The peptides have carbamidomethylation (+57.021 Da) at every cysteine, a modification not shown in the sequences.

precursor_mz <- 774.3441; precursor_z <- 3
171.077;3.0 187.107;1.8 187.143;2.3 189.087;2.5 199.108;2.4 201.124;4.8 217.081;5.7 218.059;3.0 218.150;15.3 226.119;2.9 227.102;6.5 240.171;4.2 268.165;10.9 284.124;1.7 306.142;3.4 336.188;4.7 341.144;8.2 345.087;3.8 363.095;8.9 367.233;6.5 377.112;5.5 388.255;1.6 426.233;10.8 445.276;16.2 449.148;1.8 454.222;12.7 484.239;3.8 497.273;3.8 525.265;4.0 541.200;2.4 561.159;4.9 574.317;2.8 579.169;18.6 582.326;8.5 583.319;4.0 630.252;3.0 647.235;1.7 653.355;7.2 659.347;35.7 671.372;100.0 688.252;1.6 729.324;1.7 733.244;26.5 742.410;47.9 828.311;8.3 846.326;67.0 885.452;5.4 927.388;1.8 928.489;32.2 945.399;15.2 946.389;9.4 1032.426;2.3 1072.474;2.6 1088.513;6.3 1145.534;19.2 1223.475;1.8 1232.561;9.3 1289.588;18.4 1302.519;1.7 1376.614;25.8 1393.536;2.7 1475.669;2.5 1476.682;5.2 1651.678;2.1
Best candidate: TDCSDPGIVSGSGCWAPEGGIKA
P(correct): 99%
Chemical formula: C96H149N27O36S2
Theoretical neutral mass: 2320.0100 Da
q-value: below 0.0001
Source protein: Uncharacterized protein (SMACR_03622, A0A8S9A2C8)
Location: 114-136
Protein's organism: Sordaria macrospora
Neutral mass: 2320.010 Da
Cleavage: one end was not made by the enzyme
Peak assignments: int VS = 187.11, a2+ = 189.09, int PE-CO = 199.11, y2-NH3+ = 201.12, b2+ = 217.08, int GC = 218.06, y2+ = 218.15, int PE = 227.10, int PGI = 268.17, int PEG = 284.12, y7++ = 336.19, int PEGG = 341.14, int DCS-H2O = 345.09, int DCS = 363.10, int PGIV = 367.23, b3+ = 377.11, y4+ = 388.26, y5+ = 445.28, b5-H2O+ = 561.16, y6+ = 574.32, b5+ = 579.17, int PEGGIK = 582.33, y7-H2O+ = 653.36, y7+ = 671.37, b7+ = 733.24, y8+ = 742.41, b8-H2O+ = 828.31, b8+ = 846.33, b9-H2O+ = 927.39, y9+ = 928.49, b9+ = 945.40, b10+ = 1032.43, y10+ = 1088.51, y11+ = 1145.53, y12+ = 1232.56, y13+ = 1289.59, y14+ = 1376.61, b14+ = 1393.54, y15+ = 1475.67

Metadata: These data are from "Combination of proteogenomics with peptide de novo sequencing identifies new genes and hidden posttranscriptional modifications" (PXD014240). Source species: Sordaria macrospora. Conditions of this sample: strain: R19027 (wild type); genotype: wild type; genome: PRJNA391581; material: mycelium; time: 7 days; medium: BMM liquid medium; method: trypsin digestion, pH 8. The digest was prepared with trypsin.